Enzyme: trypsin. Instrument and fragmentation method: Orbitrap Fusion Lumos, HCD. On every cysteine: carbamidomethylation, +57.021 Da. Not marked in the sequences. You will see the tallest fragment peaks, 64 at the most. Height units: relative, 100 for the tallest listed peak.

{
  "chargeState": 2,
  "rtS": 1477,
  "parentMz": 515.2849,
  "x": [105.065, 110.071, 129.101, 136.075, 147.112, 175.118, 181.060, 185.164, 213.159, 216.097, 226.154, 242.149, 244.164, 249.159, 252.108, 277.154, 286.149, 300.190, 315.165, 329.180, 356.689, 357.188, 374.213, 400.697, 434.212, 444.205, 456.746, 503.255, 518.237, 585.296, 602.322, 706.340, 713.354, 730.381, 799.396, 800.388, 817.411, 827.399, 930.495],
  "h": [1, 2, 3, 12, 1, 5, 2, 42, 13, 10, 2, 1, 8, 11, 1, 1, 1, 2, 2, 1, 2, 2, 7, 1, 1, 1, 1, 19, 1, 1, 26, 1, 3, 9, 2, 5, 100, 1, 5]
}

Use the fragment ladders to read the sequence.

The precursor's neutral mass is 1028.555 Da, given m/z 515.2849 and charge 2+.

The y ions, taken from the C-terminus, build up from water plus a proton (19.018):
y1 175.118: +156.100 = R
y3 374.213: +199.095 = a gap that fits A + Q (order open)
y4 503.255: +129.042 = E
y5 602.322: +99.067 = V
y6 730.381: +128.059 = Q
y7 817.411: +87.030 = S
y8 930.495: +113.084 = L/I
Going from the last y ion to the whole peptide (MH+): 99.07 = V

The b ions, taken from the N-terminus, build up from a proton (1.007):
b2 213.159: +212.152 = a gap that fits L/I + V (order open)
b3 300.190: +87.031 = S

The steps fix VLSQVE<gap 199.095>R, where a mass stands for residues that they leave open. I and L are not distinguished.

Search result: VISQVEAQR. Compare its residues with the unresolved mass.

Gap 199.095 -> AQ (199.096)
The peptide's calculated mass is 1028.561 Da.

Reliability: almost certain
Peak assignments:
ion	m/z
y7	817.411
a2	185.164
y5	602.322
y4	503.255
b2	213.159
int(SQ)	216.097
y6	730.381
y3	374.213
y8	930.495
y1	175.118
y7-NH3	800.388
y6-NH3	713.354
b3	300.190
int(SQV)	315.165
y3-NH3	357.188
y6-H2O^2	356.689
y7-H2O	799.396
y7-NH3^2	400.697
y8-H2O^2	456.746
y2-NH3	286.149
y5-NH3	585.296
int(SQVE)	444.205
int(ISQ)	329.180